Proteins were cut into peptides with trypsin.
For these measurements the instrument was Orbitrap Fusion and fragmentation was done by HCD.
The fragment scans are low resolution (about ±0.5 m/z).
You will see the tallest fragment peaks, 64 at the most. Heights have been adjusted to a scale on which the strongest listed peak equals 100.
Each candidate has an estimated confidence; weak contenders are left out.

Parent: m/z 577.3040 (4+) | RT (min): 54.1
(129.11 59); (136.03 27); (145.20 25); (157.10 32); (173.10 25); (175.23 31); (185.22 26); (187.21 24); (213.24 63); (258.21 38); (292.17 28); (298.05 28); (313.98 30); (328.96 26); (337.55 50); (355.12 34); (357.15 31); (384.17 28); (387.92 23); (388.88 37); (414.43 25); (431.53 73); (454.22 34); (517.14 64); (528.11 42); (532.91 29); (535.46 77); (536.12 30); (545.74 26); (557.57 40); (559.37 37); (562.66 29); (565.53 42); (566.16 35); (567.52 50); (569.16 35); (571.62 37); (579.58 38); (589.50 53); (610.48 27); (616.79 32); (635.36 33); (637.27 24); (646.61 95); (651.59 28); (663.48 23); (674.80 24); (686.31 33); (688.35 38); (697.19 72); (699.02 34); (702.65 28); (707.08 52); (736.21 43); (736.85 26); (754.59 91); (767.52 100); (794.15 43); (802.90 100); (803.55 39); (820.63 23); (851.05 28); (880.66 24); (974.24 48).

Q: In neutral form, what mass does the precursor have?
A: With 1.00728 as the proton mass, (m/z − 1.00728) × 4 = 2305.187 Da.

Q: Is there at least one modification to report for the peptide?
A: None to report.

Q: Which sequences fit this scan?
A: YKPEAIPDTPADKLYSEGLAK, 0.99

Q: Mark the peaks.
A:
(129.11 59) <y1-H2O>; (136.03 27) <immonium Y>; (145.20 25) <unknown>; (157.10 32) <unknown>; (173.10 25) <unknown>; (175.23 31) <unknown>; (185.22 26) <unknown>; (187.21 24) <unknown>; (213.24 63) <unknown>; (258.21 38) <unknown>; (292.17 28) <b2>; (298.05 28) <unknown>; (313.98 30) <unknown>; (328.96 26) <unknown>; (337.55 50) <unknown>; (355.12 34) <unknown>; (357.15 31) <unknown>; (384.17 28) <y7++>; (387.92 23) <unknown>; (388.88 37) <unknown>; (414.43 25) <unknown>; (431.53 73) <y12+++>; (454.22 34) <unknown>; (517.14 64) <y5>; (528.11 42) <unknown>; (532.91 29) <unknown>; (535.46 77) <unknown>; (536.12 30) <unknown>; (545.74 26) <unknown>; (557.57 40) <unknown>; (559.37 37) <unknown>; (562.66 29) <unknown>; (565.53 42) <unknown>; (566.16 35) <unknown>; (567.52 50) <unknown>; (569.16 35) <unknown>; (571.62 37) <unknown>; (579.58 38) <unknown>; (589.50 53) <unknown>; (610.48 27) <unknown>; (616.79 32) <unknown>; (635.36 33) <unknown>; (637.27 24) <unknown>; (646.61 95) <y12++>; (651.59 28) <unknown>; (663.48 23) <unknown>; (674.80 24) <unknown>; (686.31 33) <unknown>; (688.35 38) <unknown>; (697.19 72) <y13++ or b19+++>; (699.02 34) <unknown>; (702.65 28) <unknown>; (707.08 52) <unknown>; (736.21 43) <unknown>; (736.85 26) <unknown>; (754.59 91) <y14++>; (767.52 100) <y7>; (794.15 43) <unknown>; (802.90 100) <y15++>; (803.55 39) <unknown>; (820.63 23) <unknown>; (851.05 28) <unknown>; (880.66 24) <y8>; (974.24 48) <unknown>.

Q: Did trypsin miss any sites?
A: 1 missed, following K13.

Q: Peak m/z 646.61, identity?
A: The peak at m/z 646.61 comes from y12++, that is, the last 12 residues (PADKLYSEGLAK), charge 2+.